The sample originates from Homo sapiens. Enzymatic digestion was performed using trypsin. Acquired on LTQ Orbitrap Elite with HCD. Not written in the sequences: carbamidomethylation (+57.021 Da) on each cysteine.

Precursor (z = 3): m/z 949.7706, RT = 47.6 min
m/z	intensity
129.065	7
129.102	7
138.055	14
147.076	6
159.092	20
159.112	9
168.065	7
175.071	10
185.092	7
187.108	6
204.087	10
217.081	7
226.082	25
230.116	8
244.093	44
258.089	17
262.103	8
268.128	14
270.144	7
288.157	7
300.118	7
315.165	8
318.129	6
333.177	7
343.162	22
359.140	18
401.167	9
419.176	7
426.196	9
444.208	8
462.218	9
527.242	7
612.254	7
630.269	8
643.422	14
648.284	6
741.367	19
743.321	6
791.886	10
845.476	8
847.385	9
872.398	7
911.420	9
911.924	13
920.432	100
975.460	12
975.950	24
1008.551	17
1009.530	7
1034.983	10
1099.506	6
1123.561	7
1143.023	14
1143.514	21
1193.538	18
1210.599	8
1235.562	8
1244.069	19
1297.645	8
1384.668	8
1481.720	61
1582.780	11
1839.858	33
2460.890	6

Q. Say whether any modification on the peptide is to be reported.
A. No modification to report.

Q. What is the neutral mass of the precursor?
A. From (m/z − 1.00728) × 3 we get 2846.290 Da.

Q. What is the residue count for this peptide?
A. 26 residues in total.

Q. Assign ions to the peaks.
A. 129.102 (y1-H2O), 147.076 (a2), 159.112 (int. SV-CO), 175.071 (b2), 185.092 (int. PS), 187.108 (int. SV), 217.081 (int. SE), 244.093 (b3-H2O), 258.089 (int. PC), 262.103 (b3), 270.144 (int. SVT-H2O), 288.157 (int. SVT), 300.118 (int. TSE-H2O), 318.129 (int. TSE), 343.162 (b4-H2O), 359.140 (int. PCT), 419.176 (int. TTSE), 444.208 (b5-H2O), 462.218 (b5), 643.422 (y5), 741.367 (y13++), 791.886 (y14++), 845.476 (y7), 911.420 (y16-H2O++), 911.924 (y16-NH3++), 920.432 (y16++), 975.460 (y17-H2O++), 975.950 (y17-NH3++), 1008.551 (y8), 1034.983 (y18++), 1099.506 (y19++), 1123.561 (y9), 1143.023 (y20++), 1193.538 (y21++), 1210.599 (y10), 1235.562 (y22-NH3++), 1244.069 (y22++), 1297.645 (y11), 1384.668 (y12), 1481.720 (y13), 1582.780 (y14), 1839.858 (y16)

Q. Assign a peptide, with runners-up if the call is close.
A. SSSVTTSETQPCTPSSSDYSDLQRVK
Confidence in the match: near certain

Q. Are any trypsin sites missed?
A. missed=1; after R24.

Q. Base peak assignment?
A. The annotation at m/z 920.432 is y16++, which stands for the last 16 residues (PCTPSSSDYSDLQRVK), charge 2+.

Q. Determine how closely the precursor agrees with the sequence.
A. Referenced to the computed m/z of 949.7698, the error is +0.8 ppm.

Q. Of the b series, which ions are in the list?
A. b2, b3 and b5.